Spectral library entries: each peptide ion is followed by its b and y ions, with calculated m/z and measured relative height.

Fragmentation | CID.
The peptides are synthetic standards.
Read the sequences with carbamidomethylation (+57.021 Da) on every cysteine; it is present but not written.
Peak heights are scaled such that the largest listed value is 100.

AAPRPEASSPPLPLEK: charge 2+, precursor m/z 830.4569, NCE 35
240.134=1 b(3) / 276.155=4 y(2) / 389.239=10 y(3) / 396.235=4 b(4) / 440.761=2 y(8)++ / 482.746=2 b(10)++ / 486.292=49 y(4) / 519.795=4 y(10)++ / 531.272=2 b(11)++ / 587.814=2 b(12)++ /
599.376=2 y(5) / 622.331=8 b(6) / 632.843=1 y(12)++ / 636.341=4 b(13)++ / 692.883=2 b(14)++ / 693.368=4 b(7) / 696.429=8 y(6) / 757.404=4 b(15)++ / 759.420=21 y(14)++ / 780.400=6 b(8) /
793.482=28 y(7) / 794.938=12 y(15)++ / 867.432=26 b(9) / 880.514=4 y(8) / 964.485=2 b(10) / 967.546=3 y(9) / 1038.583=6 y(10) / 1061.537=2 b(11) / 1167.626=1 y(11) / 1174.621=100 b(12) /
1264.678=9 y(12) / 1384.758=9 b(14) / 1513.801=8 b(15)

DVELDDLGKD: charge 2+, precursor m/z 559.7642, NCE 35
215.103=29 b(2) / 262.140=8 y(2) / 319.161=22 y(3) / 331.653=4 y(6)++ / 344.145=25 b(3) / 388.195=3 y(7)++ / 432.245=12 y(4) / 452.717=13 y(8)++ / 457.229=23 b(4) / 493.245=72 b(9)++ /
502.251=11 y(9)++ / 547.272=17 y(5) / 572.256=10 b(5) / 662.299=44 y(6) / 687.283=11 b(6) / 775.383=49 y(7) / 800.367=30 b(7) / 857.389=17 b(8) / 904.426=100 y(8) / 985.484=32 b(9)

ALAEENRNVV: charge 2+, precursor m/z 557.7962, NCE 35
185.128=2 b(2) / 256.166=1 b(3) / 385.208=5 b(4) / 449.723=11 b(8)++ / 465.736=8 y(8)++ / 487.299=3 y(4) / 499.257=100 b(9)++ / 514.251=3 b(5) / 522.278=4 y(9)++ / 601.342=3 y(5) /
730.384=3 y(6) / 784.395=2 b(7) / 859.427=3 y(7) / 898.438=6 b(8) / 930.464=5 y(8) / 997.506=3 b(9)

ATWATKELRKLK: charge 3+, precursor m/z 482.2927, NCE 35
173.092=9 b(2) / 260.197=2 y(2) / 329.242=39 y(5)++ / 330.179=10 b(6)++ / 359.171=2 b(3) / 393.763=2 y(6)++ / 430.208=3 b(4) / 457.811=3 y(7)++ / 508.335=21 y(8)++ / 529.293=4 b(9)++ /
543.853=34 y(9)++ / 544.393=20 y(4) / 593.341=4 b(10)++ / 636.893=100 y(10)++ / 649.883=12 b(11)++ / 659.351=30 b(6) / 687.417=9 y(11)++ / 788.394=19 b(7)

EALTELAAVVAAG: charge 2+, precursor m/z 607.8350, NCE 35
201.087=7 b(2) / 218.114=7 y(3) / 317.182=52 y(4) / 415.219=17 b(4) / 416.250=14 y(5) / 487.287=24 y(6) / 544.261=59 b(5) / 558.325=31 y(7) / 657.345=14 b(6) / 671.409=24 y(8) /
728.383=28 b(7) / 799.420=28 b(8) / 800.451=17 y(9) / 898.488=100 b(9) / 997.556=28 b(10) / 1068.594=10 b(11)

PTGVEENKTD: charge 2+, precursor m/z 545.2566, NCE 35
199.108=20 b(2) / 235.092=26 y(2) / 256.129=9 b(3) / 355.198=34 b(4) / 363.187=11 y(3) / 368.161=6 y(6)++ / 417.696=11 y(7)++ / 428.214=14 b(8)++ / 446.206=3 y(8)++ / 477.230=40 y(4) /
478.738=100 b(9)++ / 484.240=46 b(5) / 496.730=34 y(9)++ / 606.273=37 y(5) / 613.283=26 b(6) / 727.326=17 b(7) / 735.316=74 y(6) / 834.384=14 y(7) / 855.421=94 b(8) / 891.405=91 y(8) /
956.468=9 b(9) / 992.453=29 y(9)

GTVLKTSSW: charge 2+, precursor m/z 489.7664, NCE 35
159.076=8 b(2) / 205.097=26 y(1) / 250.166=4 b(5)++ / 258.145=17 b(3) / 292.129=21 y(2) / 344.205=2 b(7)++ / 361.198=2 y(6)++ / 371.229=36 b(4) / 379.161=4 y(3) / 387.721=2 b(8)++ /
410.732=92 y(7)++ / 461.256=5 y(8)++ / 499.324=7 b(5) / 600.372=6 b(6) / 608.304=90 y(5) / 687.404=20 b(7) / 721.388=100 y(6) / 774.436=49 b(8) / 820.456=44 y(7)

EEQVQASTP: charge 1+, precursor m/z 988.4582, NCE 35
503.246=2 y(5) / 614.278=2 b(5) / 685.315=11 b(6) / 772.347=9 b(7) / 873.395=100 b(8)

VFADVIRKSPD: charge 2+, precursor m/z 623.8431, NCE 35
231.098=41 y(2) / 247.144=18 b(2) / 301.666=1 y(5)++ / 318.181=20 b(3) / 358.208=2 y(6)++ / 401.235=2 b(7)++ / 407.743=9 y(7)++ / 433.208=13 b(4) / 446.225=7 y(4) / 465.256=10 y(8)++ /
500.775=100 y(9)++ / 508.798=27 b(9)++ / 532.277=10 b(5) / 557.324=49 b(10)++ / 574.309=5 y(10)++ / 602.326=29 y(5) / 645.361=2 b(6) / 715.410=28 y(6) / 801.462=13 b(7) / 814.478=32 y(7) /
929.557=60 b(8) / 1000.542=60 y(9) / 1016.589=44 b(9)

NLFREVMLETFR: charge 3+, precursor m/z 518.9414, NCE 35
175.119=3 y(1) / 228.134=14 b(2) / 276.642=2 y(4)++ / 322.187=8 y(2) / 330.677=1 b(5)++ / 333.184=17 y(5)++ / 375.203=3 b(3) / 380.211=17 b(6)++ / 398.705=15 y(6)++ / 423.235=26 y(3) /
445.731=16 b(7)++ / 448.239=2 y(7)++ / 502.273=41 b(8)++ / 512.760=12 y(8)++ / 552.278=47 y(4) / 566.795=16 b(9)++ / 590.811=5 y(9)++ / 617.318=7 b(10)++ / 660.346=3 b(5) / 664.345=100 y(10)++ /
665.362=56 y(5) / 690.853=3 b(11)++ / 720.887=2 y(11)++ / 759.415=16 b(6) / 796.402=16 y(6) / 890.455=16 b(7) / 1003.539=2 b(8)